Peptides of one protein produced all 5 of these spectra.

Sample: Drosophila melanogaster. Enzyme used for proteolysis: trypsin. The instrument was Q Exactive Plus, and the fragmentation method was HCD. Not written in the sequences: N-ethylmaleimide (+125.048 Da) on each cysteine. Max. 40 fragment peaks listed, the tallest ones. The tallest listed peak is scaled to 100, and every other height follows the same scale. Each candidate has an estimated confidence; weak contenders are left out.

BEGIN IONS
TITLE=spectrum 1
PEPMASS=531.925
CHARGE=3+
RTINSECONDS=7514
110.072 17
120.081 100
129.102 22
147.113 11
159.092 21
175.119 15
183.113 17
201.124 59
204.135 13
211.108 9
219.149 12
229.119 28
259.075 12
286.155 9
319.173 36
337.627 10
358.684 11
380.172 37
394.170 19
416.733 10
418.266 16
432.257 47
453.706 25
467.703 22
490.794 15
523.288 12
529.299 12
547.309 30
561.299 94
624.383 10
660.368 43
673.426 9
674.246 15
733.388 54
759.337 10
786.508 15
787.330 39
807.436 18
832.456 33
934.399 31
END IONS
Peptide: NHHCGLFVELSGR (almost certain, 99%)
Identified fragments:
* 110.072 = Imm-H
* 120.081 = Imm-F
* 175.119 = y1
* 183.113 = int. LS-H2O
* 201.124 = int. LS
* 211.108 = int. VE-H2O
* 229.119 = int. VE
* 319.173 = y3
* 337.627 = b5++
* 394.170 = b6++
* 432.257 = y4
* 467.703 = b7++
* 561.299 = y5
* 660.368 = y6
* 674.246 = b5
* 759.337 = a6
* 787.330 = b6
* 807.436 = y7
* 934.399 = b7

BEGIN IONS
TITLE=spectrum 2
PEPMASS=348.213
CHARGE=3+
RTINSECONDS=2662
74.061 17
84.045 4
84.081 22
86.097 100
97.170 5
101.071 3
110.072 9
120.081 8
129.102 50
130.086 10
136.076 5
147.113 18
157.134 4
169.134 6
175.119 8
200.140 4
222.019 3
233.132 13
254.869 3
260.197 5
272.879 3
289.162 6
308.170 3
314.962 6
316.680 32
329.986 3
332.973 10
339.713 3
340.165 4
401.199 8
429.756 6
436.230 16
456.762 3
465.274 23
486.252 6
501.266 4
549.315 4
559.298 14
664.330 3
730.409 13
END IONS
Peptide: IAKNENILK (almost certain, 99%)
Identified fragments:
* 74.061 = y1++
* 84.045 = Imm-E-H2O
* 84.081 = Imm-K-NH3
* 86.097 = Imm-L/I
* 129.102 = y1-H2O
* 130.086 = y1-NH3
* 147.113 = y1
* 157.134 = a2
* 200.140 = int. AK
* 260.197 = y2
* 429.756 = y7++
* 456.762 = y8-NH3++
* 465.274 = y8++
* 730.409 = y6

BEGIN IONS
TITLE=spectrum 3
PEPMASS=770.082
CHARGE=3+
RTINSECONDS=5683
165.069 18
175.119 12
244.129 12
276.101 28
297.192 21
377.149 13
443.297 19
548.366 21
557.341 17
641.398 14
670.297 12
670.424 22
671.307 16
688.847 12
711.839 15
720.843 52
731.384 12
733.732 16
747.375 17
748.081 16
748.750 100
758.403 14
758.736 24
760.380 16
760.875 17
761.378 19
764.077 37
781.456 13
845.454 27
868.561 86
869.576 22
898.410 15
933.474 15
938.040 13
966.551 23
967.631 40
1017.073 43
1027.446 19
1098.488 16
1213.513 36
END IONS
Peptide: M(+15.99)QTGHVEVEADKVVVLNPAKK (almost certain, 99%)
Identified fragments:
* 244.129 = int. DK
* 276.101 = b2
* 297.192 = int. PAK
* 377.149 = b3
* 443.297 = y4
* 548.366 = y10++
* 557.341 = y5
* 641.398 = y12++
* 670.297 = b6
* 670.424 = y6
* 671.307 = b12++
* 711.839 = b13-H2O++
* 720.843 = b13++
* 748.750 = precursor-CH4SO+++
* 761.378 = b14-H2O++
* 764.077 = precursor-H2O+++
* 868.561 = y8
* 898.410 = b8
* 933.474 = b17++
* 938.040 = y17++
* 966.551 = y18++
* 967.631 = y9
* 1017.073 = y19++
* 1027.446 = b9
* 1098.488 = b10
* 1213.513 = b11

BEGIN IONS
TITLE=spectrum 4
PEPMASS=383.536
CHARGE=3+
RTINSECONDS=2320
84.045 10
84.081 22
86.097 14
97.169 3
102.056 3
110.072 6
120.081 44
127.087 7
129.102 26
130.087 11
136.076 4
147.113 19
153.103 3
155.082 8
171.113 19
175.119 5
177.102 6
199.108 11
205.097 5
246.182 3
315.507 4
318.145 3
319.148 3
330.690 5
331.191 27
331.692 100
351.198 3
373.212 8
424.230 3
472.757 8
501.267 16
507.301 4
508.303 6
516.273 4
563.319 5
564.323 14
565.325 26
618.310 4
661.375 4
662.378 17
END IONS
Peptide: FGPTKDVQEK (almost certain, 99%)
Identified fragments:
* 84.045 = Imm-E-H2O
* 84.081 = Imm-K-NH3
* 102.056 = Imm-E
* 120.081 = Imm-F
* 129.102 = y1-H2O
* 130.087 = y1-NH3
* 147.113 = y1
* 177.102 = a2
* 205.097 = b2
* 315.507 = y8+++
* 424.230 = y7++
* 472.757 = y8++
* 501.267 = y9++
* 618.310 = y5

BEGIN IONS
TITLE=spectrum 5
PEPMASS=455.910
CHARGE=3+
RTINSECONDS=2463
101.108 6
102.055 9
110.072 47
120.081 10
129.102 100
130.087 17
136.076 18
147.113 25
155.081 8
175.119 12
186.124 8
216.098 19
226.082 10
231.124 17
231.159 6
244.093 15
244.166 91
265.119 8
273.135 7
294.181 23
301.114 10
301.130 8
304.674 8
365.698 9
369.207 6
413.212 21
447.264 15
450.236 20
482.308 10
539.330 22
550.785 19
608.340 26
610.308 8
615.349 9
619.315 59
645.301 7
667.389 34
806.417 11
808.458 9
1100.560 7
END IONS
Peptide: KHYESLGKEFK (almost certain, 99%)
Identified fragments:
* 101.108 = a1
* 102.055 = Imm-E
* 110.072 = Imm-H
* 120.081 = Imm-F
* 129.102 = y1-H2O
* 130.087 = y1-NH3
* 136.076 = Imm-Y
* 147.113 = y1
* 294.181 = y2
* 304.674 = y5++
* 413.212 = y10+++
* 450.236 = precursor-NH3+++
* 550.785 = y9++
* 608.340 = y5
* 610.308 = b10++
* 619.315 = y10++
* 645.301 = b5
* 808.458 = y7
* 1100.560 = y9

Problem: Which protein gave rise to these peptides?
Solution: Aspartyl-tRNA synthetase, mitochondrial, isoform D (AspRS-m, M9PDL2).

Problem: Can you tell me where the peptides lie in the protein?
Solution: NHHCGLFVELSGR (153-165), IAKNENILK (278-286), MQTGHVEVEADKVVVLNPAKK (545-565), KHYESLGKEFK (793-803), FGPTKDVQEK (811-820).

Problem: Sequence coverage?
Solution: Sequence coverage is 6% (64 of 1139 residues).